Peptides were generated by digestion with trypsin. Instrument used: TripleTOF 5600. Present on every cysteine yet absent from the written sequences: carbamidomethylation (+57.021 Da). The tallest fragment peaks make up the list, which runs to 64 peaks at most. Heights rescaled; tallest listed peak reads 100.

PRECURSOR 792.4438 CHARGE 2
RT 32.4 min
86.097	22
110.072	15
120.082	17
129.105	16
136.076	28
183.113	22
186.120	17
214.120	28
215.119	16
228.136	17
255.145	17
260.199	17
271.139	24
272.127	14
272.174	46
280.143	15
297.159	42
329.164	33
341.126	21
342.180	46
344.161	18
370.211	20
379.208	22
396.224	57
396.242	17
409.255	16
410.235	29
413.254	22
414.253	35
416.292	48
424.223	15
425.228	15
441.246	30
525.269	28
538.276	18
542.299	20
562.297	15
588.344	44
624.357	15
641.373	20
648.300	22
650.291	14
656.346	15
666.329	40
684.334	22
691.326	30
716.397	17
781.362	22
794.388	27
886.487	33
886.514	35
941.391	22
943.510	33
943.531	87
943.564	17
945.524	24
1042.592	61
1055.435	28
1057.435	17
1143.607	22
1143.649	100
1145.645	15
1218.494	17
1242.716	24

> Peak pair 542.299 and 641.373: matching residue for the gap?
The spacing comes out at 99.074. That corresponds to valine (V), residue mass 99.068.

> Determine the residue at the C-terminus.
That is lysine (K).

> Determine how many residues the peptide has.
The peptide has 17 residues.

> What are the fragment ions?
  260.199 y2
  416.292 y4
  588.344 y6
  716.397 y7
  886.487 y9
  943.531 y10
  1042.592 y11
  1143.649 y12
  1242.716 y13
  228.136 b3
  342.180 b4
  441.246 b5
  542.299 b6
  641.373 b7
  129.105 y1-H2O
  424.223 b5-NH3
  525.269 b6-NH3
  413.254 a5
  214.120 int(VGG)
  272.127 int(DGV)
  370.211 int(GVNV)
  86.097 L/I immonium

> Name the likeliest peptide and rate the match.
- AGVNVTVGGLQGDGVLK - high, 99%

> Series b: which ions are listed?
b3, b4, b5, b6 and b7.

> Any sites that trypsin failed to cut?
No missed sites.

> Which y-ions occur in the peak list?
y2, y4, y6, y7, y9, y10, y11, y12 and y13.